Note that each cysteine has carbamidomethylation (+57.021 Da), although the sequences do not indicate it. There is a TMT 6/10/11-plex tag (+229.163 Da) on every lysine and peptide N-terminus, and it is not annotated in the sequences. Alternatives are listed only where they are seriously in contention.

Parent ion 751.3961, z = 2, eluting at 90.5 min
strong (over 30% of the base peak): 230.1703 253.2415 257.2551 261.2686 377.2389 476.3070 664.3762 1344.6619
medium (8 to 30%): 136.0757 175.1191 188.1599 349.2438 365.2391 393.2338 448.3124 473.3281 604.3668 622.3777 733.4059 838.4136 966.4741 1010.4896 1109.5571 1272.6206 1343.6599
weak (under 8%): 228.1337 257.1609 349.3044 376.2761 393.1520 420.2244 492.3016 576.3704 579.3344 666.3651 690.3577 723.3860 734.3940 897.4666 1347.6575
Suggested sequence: YVSSGN(deam)QVYVR
Confidence in the match: firm, 99%
Chemical formula: C64[13C]4H105N16[15N]O21; Theoretical neutral mass: 1500.7775 Da; Precursor error: +0.1 ppm; Cleavages seen: 8 of 10
Annotated peaks: 136.0757 [immonium Y]; 175.1191 [y1]; 230.1703 [whole tag]; 257.1609 [y2-NH3]; 365.2391 [a1]; 393.2338 [b1]; 420.2244 [y3-NH3]; 492.3016 [b2]; 579.3344 [b3]; 664.3762 [y5]; 666.3651 [b4]; 723.3860 [b5]; 838.4136 [b6]; 966.4741 [b7]; 1010.4896 [y9]; 1109.5571 [y10]

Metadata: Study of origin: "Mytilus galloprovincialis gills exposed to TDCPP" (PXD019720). Source organism: Mytilus galloprovincialis. Recorded for this sample: run type: fraction series; material: gills; mixed conditions: control, solvent control (acetone) and TDCPP 10 µg/L at 7 and 28 days; extract: high pH reversed-phase peptide fraction; fraction: fraction 3. Proteolysis: trypsin. Spectra from LTQ Orbitrap Elite.